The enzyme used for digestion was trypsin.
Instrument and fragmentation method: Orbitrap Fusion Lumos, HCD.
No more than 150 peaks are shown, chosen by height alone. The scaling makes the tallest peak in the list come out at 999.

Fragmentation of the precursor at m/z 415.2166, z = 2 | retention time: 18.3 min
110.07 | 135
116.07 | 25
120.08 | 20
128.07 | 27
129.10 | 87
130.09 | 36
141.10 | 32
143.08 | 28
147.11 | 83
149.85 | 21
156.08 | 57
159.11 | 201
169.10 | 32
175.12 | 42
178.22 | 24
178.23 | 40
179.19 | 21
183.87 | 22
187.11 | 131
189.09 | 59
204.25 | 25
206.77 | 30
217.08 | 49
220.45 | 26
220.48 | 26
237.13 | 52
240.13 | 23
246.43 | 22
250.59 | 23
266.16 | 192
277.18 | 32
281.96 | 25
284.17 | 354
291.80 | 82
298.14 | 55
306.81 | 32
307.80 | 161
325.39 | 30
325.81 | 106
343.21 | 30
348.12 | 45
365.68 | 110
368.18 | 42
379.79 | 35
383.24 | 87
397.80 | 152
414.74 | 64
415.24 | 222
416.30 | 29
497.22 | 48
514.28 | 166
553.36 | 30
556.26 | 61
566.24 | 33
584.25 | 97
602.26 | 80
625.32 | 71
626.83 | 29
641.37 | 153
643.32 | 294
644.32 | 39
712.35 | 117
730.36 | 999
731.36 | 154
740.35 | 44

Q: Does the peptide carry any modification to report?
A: No modification to report.

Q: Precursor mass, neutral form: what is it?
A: In daltons, 828.419, from (m/z − 1.00728) × 2.

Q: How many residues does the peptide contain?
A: The peptide has 7 residues.

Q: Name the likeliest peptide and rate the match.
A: VSEMVHK, 0.99

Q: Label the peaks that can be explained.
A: 147.11 = y1, 284.17 = y2, 383.24 = y3, 514.28 = y4, 643.32 = y5, 730.36 = y6, 365.68 = y6++, 187.11 = b2, 129.10 = y1-H2O, 130.09 = y1-NH3, 266.16 = y2-H2O, 625.32 = y5-H2O, 712.35 = y6-H2O, 169.10 = b2-H2O, 298.14 = b3-H2O, 159.11 = a2, 189.09 = SE-CO internal, 217.08 = SE internal, 237.13 = VH internal, 348.12 = SEM internal, 368.18 = MVH internal, 497.22 = EMVH internal, 110.07 = immonium H, 731.36 = y6 isotope

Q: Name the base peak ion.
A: m/z 730.36 represents y6, namely the last 6 residues (SEMVHK), charge 1+.

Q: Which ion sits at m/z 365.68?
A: At m/z 365.68 the ion is y6++, which denotes the last 6 residues (SEMVHK), charge 2+.

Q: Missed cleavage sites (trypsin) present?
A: Zero.